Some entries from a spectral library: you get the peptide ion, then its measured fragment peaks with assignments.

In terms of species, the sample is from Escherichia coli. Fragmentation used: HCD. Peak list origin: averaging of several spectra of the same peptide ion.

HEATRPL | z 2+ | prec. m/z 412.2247
70.066 | 13 imm(P)
72.081 | 6
74.061 | 5 imm(T)
84.045 | 3 imm(E-H2O)
84.081 | 9
86.097 | 13 imm(L/I)
87.056 | 2
97.029 | 1
101.071 | 1
102.055 | 2 imm(E)
110.072 | 100 imm(H)
112.087 | 3 imm(R-NH3)
115.087 | 2
120.081 | 5
129.102 | 8
130.086 | 4
136.062 | 5
136.076 | 1
138.066 | 5
143.118 | 5
147.113 | 4
152.057 | 1
157.134 | 5
171.113 | 2
175.119 | 4
176.082 | 1
176.107 | 1
194.092 | 2
197.129 | 2
216.134 | 1
221.103 | 4
222.087 | 1
229.155 | 11 y2
236.139 | 2
239.114 | 14 a2
241.129 | 2
249.098 | 6 b2-H2O
267.109 | 15 b2
282.642 | 1
298.151 | 2 b5++
310.715 | 1
319.721 | 1
320.135 | 2 b3-H2O
329.193 | 5 int. ATR
337.672 | 1 b6-H2O++
353.722 | 3
355.682 | 9
368.229 | 2 y3-NH3
394.214 | 3
403.220 | 1 precursor-H2O++
414.246 | 1
440.231 | 2
444.256 | 3
458.235 | 4 int. EATR
486.303 | 3 y4
527.256 | 1
557.340 | 23 y5
564.276 | 2
573.299 | 3
578.267 | 2 b5-NH3
638.433 | 1
640.339 | 2
668.372 | 2 y6-H2O
686.383 | 21 y6
Confidence: secure, 98%

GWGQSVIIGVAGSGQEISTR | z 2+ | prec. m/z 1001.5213
120.081 | 7
129.102 | 9
130.065 | 4
132.080 | 4
136.076 | 9
147.113 | 6
156.077 | 5
159.092 | 12 imm(W)
175.119 | 10 y1
186.087 | 6 int. GQ
201.123 | 5 int. IS
229.119 | 12
232.141 | 5
243.109 | 10
244.108 | 21 b2
282.182 | 4
318.155 | 6
339.203 | 6
354.178 | 6
363.199 | 11 y3
372.169 | 7 int. WGQ
395.171 | 7
429.188 | 8 b4
452.194 | 6
469.221 | 5
476.283 | 8 y4
552.257 | 4
580.253 | 6
597.279 | 7 b6-H2O
598.266 | 5 b6-NH3
615.291 | 8 b6
700.378 | 5 a7
710.362 | 8 b7-H2O
711.356 | 6 b7-H2O isotope
728.369 | 6 b7
790.407 | 8 y7
877.437 | 9 y8
934.460 | 37 y9
995.449 | 10
1005.497 | 52 y10
1007.476 | 7
1104.568 | 16 y11
1144.580 | 7
1161.587 | 100 y12
1274.666 | 58 y13
1280.585 | 13
1387.753 | 41 y14
1486.813 | 8 y15
1573.854 | 9 y16
Confidence: secure, 99%

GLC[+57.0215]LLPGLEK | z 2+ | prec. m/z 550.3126
79.021 | 3
84.045 | 4 imm(E-H2O)
84.081 | 16 imm(K-NH3)
86.097 | 100 imm(L/I)
90.001 | 3
102.055 | 4 imm(E)
104.053 | 7
110.071 | 11
116.017 | 5
120.081 | 14
129.102 | 20 y1-H2O
130.086 | 9 y1-NH3
133.043 | 71 imm(C(cam))
136.076 | 7
143.118 | 67 a2
147.113 | 14 y1
155.081 | 21 int. PG
155.117 | 5
156.076 | 3
171.113 | 15 b2
171.149 | 7
173.128 | 10
175.119 | 4
177.102 | 2
183.112 | 4
183.149 | 3
185.128 | 2
187.107 | 2
188.140 | 6
199.144 | 4
199.180 | 10 int. LL-CO
201.123 | 5
204.134 | 6
215.139 | 3 int. LE-CO
227.175 | 3 int. LL
229.100 | 4
240.134 | 16
240.170 | 4
243.133 | 3 int. LE
246.127 | 39
258.145 | 13 y2-H2O
275.175 | 32
276.155 | 10 y2
300.155 | 3 int. GLE
303.147 | 2 a3
319.161 | 3
331.142 | 19 b3
353.217 | 4
353.255 | 3
369.214 | 5
389.239 | 5 y3
397.208 | 20 int. PGLE
399.205 | 2
415.219 | 6
444.226 | 2 b4
446.260 | 8 y4
456.253 | 2 y8-H2O++
510.292 | 2
525.303 | 6 y5-H2O
543.313 | 62 y5
638.385 | 3 y6-H2O
656.397 | 18 y6
769.482 | 6 y7
929.510 | 4 y8
Confidence: secure, 99%